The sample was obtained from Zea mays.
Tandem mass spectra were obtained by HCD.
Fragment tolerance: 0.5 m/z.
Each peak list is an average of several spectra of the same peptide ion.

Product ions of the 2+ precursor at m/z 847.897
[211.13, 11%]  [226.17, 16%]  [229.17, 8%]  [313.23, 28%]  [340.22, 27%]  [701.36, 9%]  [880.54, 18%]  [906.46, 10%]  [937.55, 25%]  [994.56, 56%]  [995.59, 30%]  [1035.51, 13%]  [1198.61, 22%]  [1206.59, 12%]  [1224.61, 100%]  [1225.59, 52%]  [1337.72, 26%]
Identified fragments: 880.54 y8, 937.55 y9, 994.56 y10, 1224.61 y12, 1337.72 y13, 701.36 b7, 1206.59 y12-H2O, 226.17 b3-H2O, 340.22 b4-H2O, 995.59 y10 M+1, 1225.59 y12 M+1
Best candidate: AATNLDDGGEAEVAFSK
How sure: probable
Mods: none; Elemental formula: C71H111N19O29; Explained intensity: 80%